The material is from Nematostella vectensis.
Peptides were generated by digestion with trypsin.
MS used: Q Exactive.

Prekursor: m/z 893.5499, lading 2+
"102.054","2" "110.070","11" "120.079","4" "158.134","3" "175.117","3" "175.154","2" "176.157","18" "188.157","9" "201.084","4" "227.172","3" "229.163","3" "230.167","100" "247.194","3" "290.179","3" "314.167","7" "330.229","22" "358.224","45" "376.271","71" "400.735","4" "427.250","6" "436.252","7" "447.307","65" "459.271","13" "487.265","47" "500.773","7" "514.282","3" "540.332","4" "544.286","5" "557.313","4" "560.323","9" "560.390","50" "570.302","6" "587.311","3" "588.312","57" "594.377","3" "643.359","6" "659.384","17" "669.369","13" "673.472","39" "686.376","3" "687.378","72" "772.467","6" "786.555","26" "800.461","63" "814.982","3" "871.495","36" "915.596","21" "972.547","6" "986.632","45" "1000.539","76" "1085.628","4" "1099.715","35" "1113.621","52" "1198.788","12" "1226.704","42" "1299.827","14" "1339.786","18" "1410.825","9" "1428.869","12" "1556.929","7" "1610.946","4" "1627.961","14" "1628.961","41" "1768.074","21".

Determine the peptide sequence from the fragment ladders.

Taking the precursor at m/z 893.5499 with its charge of 2+, we get a neutral mass of 1785.085 Da.

For the y series, read from the C-terminus and start from water plus a proton (19.018):
y1 376.271: +357.253 = K(+229.16)
y2 447.307: +71.036 = A
y3 560.390: +113.083 = L/I
y4 673.472: +113.082 = L/I
y5 786.555: +113.083 = L/I
y6 915.596: +129.041 = E
y7 986.632: +71.036 = A
y8 1099.715: +113.083 = L/I
y9 1198.788: +99.073 = V
y10 1299.827: +101.039 = T
y11 1428.869: +129.042 = E
Final y -> MH+: 357.22 = Q with the terminal +229.16

We read the b series from the N-terminus, starting from a proton (1.007):
b1 358.224: +357.217 = Q with the terminal +229.16
b2 487.265: +129.041 = E
b3 588.312: +101.047 = T
b4 687.378: +99.066 = V
b5 800.461: +113.083 = L/I
b6 871.495: +71.034 = A
b7 1000.539: +129.044 = E
b8 1113.621: +113.082 = L/I
b9 1226.704: +113.083 = L/I
b10 1339.786: +113.082 = L/I
b11 1410.825: +71.039 = A
Last b -> MH+ - H2O (whole peptide): 357.26 = K(+229.16)

For the matched peptide, (+229.16)-QETVIAEILLAK(+229.16), the calculated mass is 1785.102 Da. Telling L from I takes more than these masses.

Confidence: 99%
Ion assignments:
y1	376.271
y2	447.307
y3	560.390
y4	673.472
y5	786.555
y6	915.596
y7	986.632
y8	1099.715
y9	1198.788
y10	1299.827
y11	1428.869
b1	358.224
b2	487.265
b3	588.312
b4	687.378
b5	800.461
b6	871.495
b7	1000.539
b8	1113.621
b9	1226.704
b10	1339.786
b11	1410.825
b3-H2O	570.302
b4-H2O	669.369
a1	330.229
a2	459.271
a3	560.323
a4	659.384
a5	772.467
a7	972.547
a8	1085.628
int. AE	201.084
int. IL	227.172
int. IAE	314.167
int. IAEI	427.250
imm. E	102.054
whole tag	230.167